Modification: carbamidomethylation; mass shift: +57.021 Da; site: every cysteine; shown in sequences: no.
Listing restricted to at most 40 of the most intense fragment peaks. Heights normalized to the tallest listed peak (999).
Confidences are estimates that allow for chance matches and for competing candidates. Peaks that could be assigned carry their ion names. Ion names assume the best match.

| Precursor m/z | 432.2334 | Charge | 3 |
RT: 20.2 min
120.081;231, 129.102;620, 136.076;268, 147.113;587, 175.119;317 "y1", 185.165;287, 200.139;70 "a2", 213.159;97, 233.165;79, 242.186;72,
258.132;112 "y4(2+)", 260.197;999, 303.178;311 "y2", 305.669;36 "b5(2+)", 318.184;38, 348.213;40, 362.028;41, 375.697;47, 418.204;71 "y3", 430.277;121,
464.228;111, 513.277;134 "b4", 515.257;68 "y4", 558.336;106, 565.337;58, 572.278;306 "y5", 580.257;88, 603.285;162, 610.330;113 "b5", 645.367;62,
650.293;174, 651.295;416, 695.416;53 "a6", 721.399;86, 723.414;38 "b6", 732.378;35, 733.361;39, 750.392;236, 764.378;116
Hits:
- NLREPIGPDQR | very strong, 99%
Modifications: none; Error: -0.4 ppm; Explained intensity: 24%; Backbone bonds with an ion: 7 of 10; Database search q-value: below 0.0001; Stretches of unproven order: N1-E4

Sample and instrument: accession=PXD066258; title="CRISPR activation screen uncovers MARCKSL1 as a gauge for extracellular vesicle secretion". The sample under study is from Homo sapiens. Protein digestion was performed with trypsin. The data were collected using HCD fragmentation.